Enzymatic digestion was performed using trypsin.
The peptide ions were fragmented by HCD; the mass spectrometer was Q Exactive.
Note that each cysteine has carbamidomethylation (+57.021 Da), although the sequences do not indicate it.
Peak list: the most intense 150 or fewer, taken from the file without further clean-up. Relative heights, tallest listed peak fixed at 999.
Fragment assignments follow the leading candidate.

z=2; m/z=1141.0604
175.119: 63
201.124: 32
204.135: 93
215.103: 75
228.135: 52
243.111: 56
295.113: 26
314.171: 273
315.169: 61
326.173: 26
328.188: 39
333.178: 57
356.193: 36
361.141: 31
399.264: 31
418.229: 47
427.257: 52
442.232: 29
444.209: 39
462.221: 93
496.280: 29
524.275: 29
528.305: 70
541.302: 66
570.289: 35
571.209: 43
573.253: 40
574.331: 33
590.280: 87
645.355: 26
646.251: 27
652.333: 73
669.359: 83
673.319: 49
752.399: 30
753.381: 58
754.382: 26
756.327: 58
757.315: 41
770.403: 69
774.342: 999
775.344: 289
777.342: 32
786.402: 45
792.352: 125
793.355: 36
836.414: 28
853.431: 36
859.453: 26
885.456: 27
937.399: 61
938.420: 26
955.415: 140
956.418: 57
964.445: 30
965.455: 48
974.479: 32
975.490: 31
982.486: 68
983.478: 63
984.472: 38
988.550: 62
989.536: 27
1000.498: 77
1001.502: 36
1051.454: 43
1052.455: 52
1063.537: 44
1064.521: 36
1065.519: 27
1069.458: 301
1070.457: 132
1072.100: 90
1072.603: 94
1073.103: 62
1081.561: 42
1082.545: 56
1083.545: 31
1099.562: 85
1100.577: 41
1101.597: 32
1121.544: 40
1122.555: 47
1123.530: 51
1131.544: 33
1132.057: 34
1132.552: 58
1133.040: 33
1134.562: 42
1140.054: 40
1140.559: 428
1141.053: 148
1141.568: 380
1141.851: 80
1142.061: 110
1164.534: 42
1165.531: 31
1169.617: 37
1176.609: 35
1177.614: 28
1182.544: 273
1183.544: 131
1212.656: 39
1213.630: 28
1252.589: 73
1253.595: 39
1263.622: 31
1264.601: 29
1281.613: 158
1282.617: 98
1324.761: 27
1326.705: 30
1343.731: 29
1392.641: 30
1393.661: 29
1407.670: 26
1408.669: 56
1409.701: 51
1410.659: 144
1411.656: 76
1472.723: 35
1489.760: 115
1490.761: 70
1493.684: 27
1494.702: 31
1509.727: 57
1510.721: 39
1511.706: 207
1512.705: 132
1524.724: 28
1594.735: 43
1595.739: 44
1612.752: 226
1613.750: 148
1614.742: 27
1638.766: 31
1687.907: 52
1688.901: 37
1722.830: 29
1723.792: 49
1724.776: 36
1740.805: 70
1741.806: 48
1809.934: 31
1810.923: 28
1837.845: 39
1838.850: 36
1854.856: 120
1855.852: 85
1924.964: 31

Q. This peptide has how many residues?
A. 19 residues.

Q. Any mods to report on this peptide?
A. Yes, report oxidation on W14.

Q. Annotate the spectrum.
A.
y2 +GK: 204.14
y3 +E: 333.18
y4 +E: 462.22
y5 +Q: 590.28
y6 +W(ox): 792.35
y7 +Y: 955.42
y8 +N: 1069.46
y9 +I: 1182.54
y10 +V: 1281.61
y11 +E: 1410.66
y12 +T: 1511.71
y13 +T: 1612.75
y14 +Q: 1740.81
y15 +N: 1854.86
b2 +VD: 215.10
b3 +V: 314.17
b4 +L: 427.26
b5 +N: 541.30
b6 +Q: 669.36
b7 +T: 770.40
b9 +TE: 1000.50
b10 +V: 1099.56
b11 +I: 1212.66
b12 +N: 1326.71
b13 +Y: 1489.76
y3-H2O: 315.17
y4-H2O: 444.21
y5-NH3: 573.25
y6-H2O: 774.34
y7-H2O: 937.40
y8-H2O: 1051.45
y9-H2O: 1164.53
y11-H2O: 1392.64
y12-H2O: 1493.68
y13-H2O: 1594.74
y14-NH3: 1723.79
y15-NH3: 1837.85
b5-NH3: 524.28
b6-NH3: 652.33
b7-H2O: 752.40
b7-NH3: 753.38
b9-H2O: 982.49
b10-H2O: 1081.56
b10-NH3: 1082.55
b13-NH3: 1472.72
a4: 399.26
parent-NH3^2: 1132.55
parent^2: 1141.05
internal LN: 228.14
internal NQ: 243.11
internal DVL: 328.19
internal LNQ: 356.19
internal DVLN: 442.23
b7-NH3 isotope: 754.38
y6-H2O isotope: 775.34
y6 isotope: 793.36
y7 isotope: 956.42
b9 isotope: 1001.50
y8-H2O isotope: 1052.46
y8 isotope: 1070.46
b10-NH3 isotope: 1083.55
y9-H2O isotope: 1165.53
y9 isotope: 1183.54
y10 isotope: 1282.62
y11 isotope: 1411.66
b13 isotope: 1490.76
y12 isotope: 1512.71
y13-H2O isotope: 1595.74
y13 isotope: 1613.75
y13 2nd isotope: 1614.74
y14 isotope: 1741.81
y15-NH3 isotope: 1838.85
y15 isotope: 1855.85

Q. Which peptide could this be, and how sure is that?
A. VDVLNQTTEVINYW(ox)QEEGK, probability 90%

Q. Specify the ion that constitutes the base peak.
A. m/z 774.342: y6-H2O, the last 6 residues (WQEEGK), charge 1+ after loss of water.

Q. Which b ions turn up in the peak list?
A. b2, b3, b4, b5, b6, b7, b9, b10, b11, b12 and b13.

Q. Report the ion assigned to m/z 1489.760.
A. m/z 1489.760, ion b13, the first 13 residues (VDVLNQTTEVINY), charge 1+.